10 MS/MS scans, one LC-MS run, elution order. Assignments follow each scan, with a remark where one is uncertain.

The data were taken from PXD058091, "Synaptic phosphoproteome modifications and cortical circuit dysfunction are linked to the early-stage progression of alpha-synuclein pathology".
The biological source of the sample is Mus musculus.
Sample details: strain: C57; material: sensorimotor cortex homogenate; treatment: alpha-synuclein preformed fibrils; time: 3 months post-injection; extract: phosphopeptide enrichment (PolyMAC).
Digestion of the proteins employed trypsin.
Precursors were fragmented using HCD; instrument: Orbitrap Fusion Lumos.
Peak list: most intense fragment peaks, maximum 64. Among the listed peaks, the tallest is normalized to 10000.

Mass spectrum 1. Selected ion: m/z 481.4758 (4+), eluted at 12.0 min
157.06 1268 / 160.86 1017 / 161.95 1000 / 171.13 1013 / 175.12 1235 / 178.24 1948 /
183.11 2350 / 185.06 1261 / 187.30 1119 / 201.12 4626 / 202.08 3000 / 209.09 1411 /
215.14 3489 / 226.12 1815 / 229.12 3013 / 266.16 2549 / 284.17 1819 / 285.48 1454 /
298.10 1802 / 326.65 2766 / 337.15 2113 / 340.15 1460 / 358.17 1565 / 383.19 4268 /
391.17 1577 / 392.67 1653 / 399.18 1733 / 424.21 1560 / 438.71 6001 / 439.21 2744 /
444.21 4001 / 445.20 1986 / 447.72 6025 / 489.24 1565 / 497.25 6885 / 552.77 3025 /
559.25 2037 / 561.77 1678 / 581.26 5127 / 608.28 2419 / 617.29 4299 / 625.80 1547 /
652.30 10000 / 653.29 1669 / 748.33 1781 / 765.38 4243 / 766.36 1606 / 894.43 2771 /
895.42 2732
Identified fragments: 284.17 is y2 +HK, 444.21 is y3 +C[Carbamidomethyl], 581.26 is y4 +H, 652.30 is y5 +A, 326.65 is y5^2+, 765.38 is y6 +I, 383.19 is y6^2+, 894.43 is y7 +E, 447.72 is y7^2+, 497.25 is y8^2+ +V, 561.77 is y9^2+ +E, 625.80 is y10^2+ +Q, 399.18 is y14^4+, 202.08 is b2 +SN, 445.20 is b4 +KN[Deamidated], 559.25 is b6 +GG, 337.15 is b7^2+ +N, 266.16 is y2-H2O, 438.71 is y7-H2O^2+, 439.21 is y7-NH3^2+, 552.77 is y9-H2O^2+, 617.29 is y10-NH3^2+, 185.06 is b2-NH3, 392.67 is b8-NH3^2+, 201.12 is internal EV-CO, 229.12 is internal EV, 298.10 is internal HC[Carbamidomethyl], 358.17 is internal NKN[Deamidated]
Proposed peptide: SNKN[Deamidated]GGNQEVEIAHC[Carbamidomethyl]HK
Confidence: 95%
Lower-ranked matches: none in contention
PTMs: deamidation on N4 and carbamidomethylation on C15
Elemental formula: C77H123N27O29S
Intensity explained: 73%
Residues the ladder does not order: S1-N2, H16-K17

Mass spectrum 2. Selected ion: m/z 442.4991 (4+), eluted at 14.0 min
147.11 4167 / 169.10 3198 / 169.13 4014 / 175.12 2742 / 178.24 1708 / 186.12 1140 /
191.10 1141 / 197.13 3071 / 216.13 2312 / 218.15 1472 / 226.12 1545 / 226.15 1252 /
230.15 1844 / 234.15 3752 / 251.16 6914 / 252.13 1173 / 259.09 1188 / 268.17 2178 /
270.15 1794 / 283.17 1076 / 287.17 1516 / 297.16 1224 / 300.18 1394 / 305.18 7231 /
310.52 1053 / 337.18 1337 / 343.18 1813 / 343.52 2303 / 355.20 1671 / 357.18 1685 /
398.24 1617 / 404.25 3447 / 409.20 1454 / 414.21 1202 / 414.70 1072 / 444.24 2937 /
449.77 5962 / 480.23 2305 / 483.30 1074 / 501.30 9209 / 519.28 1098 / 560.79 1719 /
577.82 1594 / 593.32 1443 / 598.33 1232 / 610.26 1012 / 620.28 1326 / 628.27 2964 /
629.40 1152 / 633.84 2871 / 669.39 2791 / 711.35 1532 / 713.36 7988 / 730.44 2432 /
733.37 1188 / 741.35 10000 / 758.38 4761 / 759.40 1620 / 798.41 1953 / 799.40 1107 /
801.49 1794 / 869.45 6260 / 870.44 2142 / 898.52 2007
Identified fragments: 147.11 is y1 +K, 234.15 is y2 +S, 305.18 is y3 +A, 404.25 is y4 +V, 501.30 is y5 +P, 251.16 is y5^2+, 629.40 is y6 +K, 730.44 is y7 +T, 801.49 is y8 +A, 449.77 is y9^2+ +P, 300.18 is y9^3+, 669.39 is y13^2+, 628.27 is b6, 741.35 is b7 +L, 869.45 is b8 +K, 519.28 is b10^2+ +PA, 633.84 is b12^2+ +TK, 216.13 is y2-H2O, 287.17 is y3-H2O, 483.30 is y5-H2O, 610.26 is b6-H2O, 560.79 is b11-H2O^2+, 713.36 is a7, 169.10 is internal PA, 169.13 is internal PV-CO, 197.13 is internal PV, 226.15 is internal KP, 230.15 is internal TK, 252.13 is internal PAT-H2O, 268.17 is internal PVA, 270.15 is internal PAT, 355.20 is internal PVAS, 398.24 is internal KPAT
Proposed peptide: ADSRES[Dehydrated]LKPATKPVASK
Confidence: 35%
Lower-ranked matches: ADS[Dehydrated]RESLKPATKPVASK (confidence 20%); ADSRE[Dehydrated]SLKPATKPVASK (confidence 15%); AD[Dehydrated]SRESLKPATKPVASK (confidence 15%)
The peaks do not settle the modification site.

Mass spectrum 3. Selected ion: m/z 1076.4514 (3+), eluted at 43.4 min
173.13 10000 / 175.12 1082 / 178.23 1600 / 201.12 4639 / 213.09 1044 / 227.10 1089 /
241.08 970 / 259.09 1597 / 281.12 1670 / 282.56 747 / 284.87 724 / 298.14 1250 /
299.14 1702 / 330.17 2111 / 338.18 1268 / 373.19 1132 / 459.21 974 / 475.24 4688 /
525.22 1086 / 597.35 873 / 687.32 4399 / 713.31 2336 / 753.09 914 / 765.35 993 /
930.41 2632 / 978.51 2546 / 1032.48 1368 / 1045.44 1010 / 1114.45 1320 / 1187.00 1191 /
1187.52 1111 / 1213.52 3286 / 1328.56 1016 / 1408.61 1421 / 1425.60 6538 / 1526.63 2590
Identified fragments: 175.12 is y1 +R, 338.18 is y2 +Y, 475.24 is y3 +H, 687.32 is y5 +PD, 930.41 is y7 +NE, 1045.44 is y8 +D, 201.12 is b2 +TV, 330.17 is b3 +E, 459.21 is b4 +E, 1114.45 is y9-H3PO4, 1213.52 is y10-H3PO4, 1328.56 is y11-H3PO4, 1425.60 is y12-H3PO4, 713.31 is y12-H3PO4^2+, 173.13 is a2, 213.09 is internal PD, 227.10 is internal EP, 241.08 is internal EE-H2O, 259.09 is internal EE, 281.12 is internal PSN-H2O, 298.14 is internal PEA, 299.14 is internal PSN
Proposed peptide: TVEEPSNPEASSSTSVTPDVS[Phospho]DNEPDHYR picked at isotope +1
Confidence: 99%
Lower-ranked matches: none in contention
PTMs: phosphorylation on S21
Elemental formula: C129H197N36O59P
Intensity explained: 76%
Residues the ladder does not order: T1-V2, P5-S21, N23-E24, P25-D26

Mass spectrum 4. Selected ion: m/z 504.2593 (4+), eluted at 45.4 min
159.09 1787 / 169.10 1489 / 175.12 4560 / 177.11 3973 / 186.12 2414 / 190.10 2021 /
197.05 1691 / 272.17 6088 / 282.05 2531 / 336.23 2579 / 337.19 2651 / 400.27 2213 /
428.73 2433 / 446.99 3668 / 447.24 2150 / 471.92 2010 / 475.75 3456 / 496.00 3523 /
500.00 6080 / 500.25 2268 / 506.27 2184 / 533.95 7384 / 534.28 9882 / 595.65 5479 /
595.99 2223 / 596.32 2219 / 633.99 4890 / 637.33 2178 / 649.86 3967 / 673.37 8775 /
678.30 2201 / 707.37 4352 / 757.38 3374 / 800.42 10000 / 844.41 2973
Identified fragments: 175.12 is y1 +R, 272.17 is y2 +P, 400.27 is y3 +K, 673.37 is y5 +C[Carbamidomethyl]I, 337.19 is y5^2+, 649.86 is y10^2+, 707.37 is y11^2+ +D, 471.92 is y11^3+, 800.42 is y12^2+ +W, 533.95 is y12^3+, 595.65 is y14^3+ +GK, 446.99 is y14^4+, 633.99 is y15^3+ +N[Deamidated], 475.75 is y15^4+, 500.00 is prec-NH3^4+, 186.12 is internal GK, 159.09 is imm. W, 447.24 is y14^4+ 13C, 500.25 is prec-NH3^4+ 13C, 534.28 is y12^3+ 13C
Proposed peptide: NN[Deamidated]GKWDRPQIMC[Carbamidomethyl]IKPR
Confidence: 75%
Lower-ranked matches: N[Deamidated]NGKWDRPQIMC[Carbamidomethyl]IKPR (confidence 15%)

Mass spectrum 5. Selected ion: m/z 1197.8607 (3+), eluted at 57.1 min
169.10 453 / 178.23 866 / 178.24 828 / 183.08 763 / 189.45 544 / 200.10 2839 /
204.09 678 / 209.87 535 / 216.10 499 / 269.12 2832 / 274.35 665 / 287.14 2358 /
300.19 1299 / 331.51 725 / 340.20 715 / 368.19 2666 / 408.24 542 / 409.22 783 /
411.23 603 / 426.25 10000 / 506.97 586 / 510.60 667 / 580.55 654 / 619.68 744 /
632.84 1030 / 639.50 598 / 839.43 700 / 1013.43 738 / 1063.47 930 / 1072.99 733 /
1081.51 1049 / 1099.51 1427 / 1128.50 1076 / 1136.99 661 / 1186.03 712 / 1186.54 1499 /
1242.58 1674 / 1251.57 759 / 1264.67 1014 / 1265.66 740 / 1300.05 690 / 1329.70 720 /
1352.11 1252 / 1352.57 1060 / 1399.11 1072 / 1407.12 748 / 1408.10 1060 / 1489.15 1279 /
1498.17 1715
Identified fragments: 426.25 is y4, 1300.05 is y24^2+, 200.10 is b2 +AQ, 287.14 is b3 +S, 408.24 is y4-H2O, 409.22 is y4-NH3, 1264.67 is y13-H3PO4, 632.84 is y13-H3PO4^2+, 183.08 is b2-NH3, 269.12 is b3-H2O, 368.19 is b4-H2O, 216.10 is internal QS, 300.19 is internal SVL
Proposed peptide: AQSVLYQSDLDESESC[Carbamidomethyl]TAEDGATSRPLSS[Phospho]PPGR picked at isotope +1
Confidence: 65%
Lower-ranked matches: AQSVLYQSDLDESESC[Carbamidomethyl]TAEDGATSRPLS[Phospho]SPPGR picked at isotope +1 (confidence 10%); AQSVLYQSDLDESESC[Carbamidomethyl]TAEDGATS[Phospho]RPLSSPPGR picked at isotope +1 (confidence 5%); none of these (confidence 20%)
The peaks do not settle the modification site.

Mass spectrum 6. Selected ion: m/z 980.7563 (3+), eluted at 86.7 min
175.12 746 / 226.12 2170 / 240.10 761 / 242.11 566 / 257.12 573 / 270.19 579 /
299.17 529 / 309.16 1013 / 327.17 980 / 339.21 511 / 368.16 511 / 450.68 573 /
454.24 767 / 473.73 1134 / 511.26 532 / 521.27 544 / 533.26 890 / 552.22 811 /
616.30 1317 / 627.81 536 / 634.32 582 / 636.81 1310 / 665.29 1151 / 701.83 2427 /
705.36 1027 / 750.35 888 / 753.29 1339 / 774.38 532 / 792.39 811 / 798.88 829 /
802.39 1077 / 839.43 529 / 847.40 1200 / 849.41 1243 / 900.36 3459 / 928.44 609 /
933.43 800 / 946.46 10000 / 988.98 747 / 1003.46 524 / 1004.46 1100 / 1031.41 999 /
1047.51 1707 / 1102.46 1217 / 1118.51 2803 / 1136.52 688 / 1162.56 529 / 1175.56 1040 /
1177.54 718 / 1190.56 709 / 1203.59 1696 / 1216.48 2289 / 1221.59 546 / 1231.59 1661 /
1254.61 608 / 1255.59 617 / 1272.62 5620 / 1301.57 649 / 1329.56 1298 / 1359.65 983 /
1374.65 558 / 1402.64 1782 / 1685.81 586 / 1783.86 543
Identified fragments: 175.12 is y1 +R, 634.32 is y5, 1254.61 is y10, 627.81 is y10^2+, 750.35 is y13^2+ +GTS, 798.88 is y14^2+ +P, 309.16 is y5-NH3^2+, 847.40 is y15-NH3^2+
Proposed peptide: NGAT[Phospho]QLMS[Phospho]GPLNPGTSLS[Phospho]PSRSESRR
Confidence: 25%
Lower-ranked matches: NGAT[Phospho]QLMS[Phospho]GPLNPGTSLSPS[Phospho]RSESRR (confidence 10%); NGAT[Phospho]QLMS[Phospho]GPLNPGTSLSPSRSES[Phospho]RR (confidence 5%); NGAT[Phospho]QLMS[Phospho]GPLNPGTSLSPSRS[Phospho]ESRR (confidence 5%); none of these (confidence 55%)
The peaks do not settle the modification site.

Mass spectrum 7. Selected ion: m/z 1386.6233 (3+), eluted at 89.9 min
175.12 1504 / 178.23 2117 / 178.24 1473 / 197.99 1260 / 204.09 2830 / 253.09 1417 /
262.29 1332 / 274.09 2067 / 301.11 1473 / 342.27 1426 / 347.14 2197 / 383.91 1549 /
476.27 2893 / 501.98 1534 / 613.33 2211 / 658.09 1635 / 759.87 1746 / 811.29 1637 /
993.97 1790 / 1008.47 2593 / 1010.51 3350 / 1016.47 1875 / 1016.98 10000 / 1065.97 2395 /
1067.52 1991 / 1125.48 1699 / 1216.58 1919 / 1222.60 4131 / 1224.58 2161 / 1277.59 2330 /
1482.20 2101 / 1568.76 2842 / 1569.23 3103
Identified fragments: 175.12 is y1 +R, 476.27 is y4 +GML, 613.33 is y5 +H, 1010.51 is y9, 1222.60 is y11 +PD, 347.14 is b3 +SMQ, 811.29 is b7, 1016.47 is y19-H3PO4^2+, 1016.98 is y19-H3PO4^2+ 13C
Proposed peptide: SMQFDDSIGVLQANSQGFTPPGMDRSS[Phospho]PDNSPVHGMLR picked at isotope +2
Confidence: 55%
Lower-ranked matches: none of these (confidence 45%)

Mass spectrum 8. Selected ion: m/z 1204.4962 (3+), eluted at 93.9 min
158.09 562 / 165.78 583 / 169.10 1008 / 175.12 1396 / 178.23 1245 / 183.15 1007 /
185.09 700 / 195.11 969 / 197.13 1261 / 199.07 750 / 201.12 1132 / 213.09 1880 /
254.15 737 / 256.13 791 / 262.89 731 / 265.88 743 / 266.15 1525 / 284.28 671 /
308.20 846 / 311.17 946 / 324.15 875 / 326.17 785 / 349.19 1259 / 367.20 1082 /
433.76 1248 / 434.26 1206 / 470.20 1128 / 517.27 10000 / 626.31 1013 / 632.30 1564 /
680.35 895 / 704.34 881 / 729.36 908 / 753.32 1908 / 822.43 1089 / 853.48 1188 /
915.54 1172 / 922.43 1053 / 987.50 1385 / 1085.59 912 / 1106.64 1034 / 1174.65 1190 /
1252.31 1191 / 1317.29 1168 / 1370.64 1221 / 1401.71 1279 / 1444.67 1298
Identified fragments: 175.12 is y1 +R, 349.19 is y3 +SS, 517.27 is y5 +PA, 632.30 is y6 +D, 987.50 is y9 +NQL, 169.10 is b2 +AP, 256.13 is b3 +S, 158.09 is y1-NH3, 326.17 is internal LDP
Proposed peptide: APSS[Phospho]DLDTDAEGDDFELLDQS[Phospho]ELNQLDPASSR picked at isotope +1
Confidence: 35%
Lower-ranked matches: APSSDLDT[Phospho]DAEGDDFELLDQS[Phospho]ELNQLDPASSR picked at isotope +1 (confidence 10%); APS[Phospho]SDLDTDAEGDDFELLDQS[Phospho]ELNQLDPASSR picked at isotope +1 (confidence 5%); none of these (confidence 50%)
The peaks do not settle the modification site.

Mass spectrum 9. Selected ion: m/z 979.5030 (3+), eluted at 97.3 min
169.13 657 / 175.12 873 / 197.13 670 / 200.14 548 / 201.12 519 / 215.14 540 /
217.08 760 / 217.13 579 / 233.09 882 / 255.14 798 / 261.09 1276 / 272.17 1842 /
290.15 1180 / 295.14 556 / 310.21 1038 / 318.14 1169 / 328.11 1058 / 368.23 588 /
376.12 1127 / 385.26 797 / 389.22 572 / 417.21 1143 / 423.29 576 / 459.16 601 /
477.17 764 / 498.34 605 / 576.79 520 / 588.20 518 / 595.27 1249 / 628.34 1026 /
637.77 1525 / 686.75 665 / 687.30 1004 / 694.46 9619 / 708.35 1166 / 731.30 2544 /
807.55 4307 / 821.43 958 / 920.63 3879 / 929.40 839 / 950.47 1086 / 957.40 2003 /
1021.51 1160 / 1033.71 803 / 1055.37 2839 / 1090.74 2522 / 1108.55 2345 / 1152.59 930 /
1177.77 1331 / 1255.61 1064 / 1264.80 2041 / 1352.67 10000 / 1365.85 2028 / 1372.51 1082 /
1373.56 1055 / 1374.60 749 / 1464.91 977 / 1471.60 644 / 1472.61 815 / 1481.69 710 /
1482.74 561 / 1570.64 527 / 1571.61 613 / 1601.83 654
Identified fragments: 175.12 is y1 +R, 272.17 is y2 +P, 385.26 is y3 +L, 498.34 is y4 +L, 694.46 is y6 +PV, 807.55 is y7 +L, 920.63 is y8 +L, 1033.71 is y9 +L, 1090.74 is y10 +G, 1177.77 is y11 +S, 1264.80 is y12 +S, 1365.85 is y13 +T, 1464.91 is y14 +V, 1055.37 is b9, 1372.51 is b12 +PGY, 686.75 is b12^2+, 1570.64 is b14 +VV, 255.14 is y2-NH3, 368.23 is y3-NH3, 731.30 is b7-H3PO4, 957.40 is b9-H3PO4, 637.77 is b12-H3PO4^2+, 687.30 is b13-H3PO4^2+, 169.13 is internal PV-CO, 197.13 is internal PV, 201.12 is internal VT, 217.08 is internal SE, 310.21 is internal LPV, 318.14 is internal PGY, 417.21 is internal PGYV
Proposed peptide: SDSRSES[Phospho]PEPGYVVTSSGLLLPVLLPR picked at isotope +1
Confidence: 60%
Lower-ranked matches: SDSRS[Phospho]ESPEPGYVVTSSGLLLPVLLPR picked at isotope +1 (confidence 15%); SDS[Phospho]RSESPEPGYVVTSSGLLLPVLLPR picked at isotope +1 (confidence 15%); S[Phospho]DSRSESPEPGYVVTSSGLLLPVLLPR picked at isotope +1 (confidence 10%)
The peaks do not settle the modification site.

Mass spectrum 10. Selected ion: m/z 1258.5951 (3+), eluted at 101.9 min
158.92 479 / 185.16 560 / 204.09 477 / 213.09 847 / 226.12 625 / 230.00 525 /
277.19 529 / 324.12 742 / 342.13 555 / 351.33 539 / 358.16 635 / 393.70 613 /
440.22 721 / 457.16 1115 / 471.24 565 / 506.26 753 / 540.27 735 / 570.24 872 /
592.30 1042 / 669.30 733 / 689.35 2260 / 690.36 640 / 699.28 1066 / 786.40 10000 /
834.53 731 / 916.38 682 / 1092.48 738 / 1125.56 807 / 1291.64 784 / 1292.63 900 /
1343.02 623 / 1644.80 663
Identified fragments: 592.30 is y6, 689.35 is y7 +P, 786.40 is y8 +P, 393.70 is y8^2+, 1125.56 is y11 +PEL, 358.16 is b3 +EID, 471.24 is b4 +L, 506.26 is y10-NH3^2+, 1291.64 is y13-H3PO4, 213.09 is internal PD, 342.13 is internal PDE, 440.22 is internal LNPD, 570.24 is internal PDEDI, 699.28 is internal PDEDIE
Proposed peptide: EIDLESIFSLNPDLVPDEDIEPS[Phospho]PELPPPSSSSK picked at isotope +1
Confidence: 45%
Lower-ranked matches: EIDLES[Phospho]IFSLNPDLVPDEDIEPSPELPPPSSSSK picked at isotope +1 (confidence 10%); EIDLESIFS[Phospho]LNPDLVPDEDIEPSPELPPPSSSSK picked at isotope +1 (confidence 5%); none of these (confidence 40%)
The peaks do not settle the modification site.